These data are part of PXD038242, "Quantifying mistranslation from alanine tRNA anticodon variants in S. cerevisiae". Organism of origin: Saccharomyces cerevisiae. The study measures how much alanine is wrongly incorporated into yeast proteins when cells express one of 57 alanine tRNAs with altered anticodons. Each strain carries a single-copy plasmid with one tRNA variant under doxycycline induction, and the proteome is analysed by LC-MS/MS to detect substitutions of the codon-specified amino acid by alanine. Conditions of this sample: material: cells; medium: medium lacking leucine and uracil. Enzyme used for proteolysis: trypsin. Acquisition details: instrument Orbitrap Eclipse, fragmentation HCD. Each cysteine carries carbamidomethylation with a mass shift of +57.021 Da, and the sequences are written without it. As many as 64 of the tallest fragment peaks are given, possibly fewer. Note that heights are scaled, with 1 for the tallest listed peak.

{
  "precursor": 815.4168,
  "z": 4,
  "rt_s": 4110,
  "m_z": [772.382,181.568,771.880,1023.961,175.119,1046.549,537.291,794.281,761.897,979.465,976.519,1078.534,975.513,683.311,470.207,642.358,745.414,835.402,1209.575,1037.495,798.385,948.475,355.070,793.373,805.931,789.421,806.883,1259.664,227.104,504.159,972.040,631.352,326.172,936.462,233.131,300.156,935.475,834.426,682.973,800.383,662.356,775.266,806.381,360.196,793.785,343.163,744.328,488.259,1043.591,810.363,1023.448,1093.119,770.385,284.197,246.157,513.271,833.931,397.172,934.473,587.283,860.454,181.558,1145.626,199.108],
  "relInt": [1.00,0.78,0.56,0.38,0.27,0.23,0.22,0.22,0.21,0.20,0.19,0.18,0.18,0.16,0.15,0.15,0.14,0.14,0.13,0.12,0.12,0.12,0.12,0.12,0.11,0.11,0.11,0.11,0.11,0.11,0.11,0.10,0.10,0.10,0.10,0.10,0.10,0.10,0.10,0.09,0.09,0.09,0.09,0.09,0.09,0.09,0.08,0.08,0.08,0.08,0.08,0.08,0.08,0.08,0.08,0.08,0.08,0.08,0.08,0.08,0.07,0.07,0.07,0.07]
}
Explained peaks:
y1: 175.119
b3: 300.156
y8²⁺: 488.259
y4: 537.291
b9-H2O: 806.381
y14²⁺: 833.931
y14²⁺ 13C: 834.426
y16²⁺: 934.473
y8: 975.513
y8 13C: 976.519
b11: 1037.495
y9: 1046.549
y10: 1145.626
y11: 1259.664
ID: TTPAGPDPSNVILQSNPYFNVAPNQVPQHR, probable
Molecular formula: C144H220N42O45
Matched intensity: 20%
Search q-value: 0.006
Protein: Uncharacterized membrane protein TOS7 (TOS7, Q08157)
Location: 472-501
Taxon: Saccharomyces cerevisiae
Neutral mass: 3257.638 Da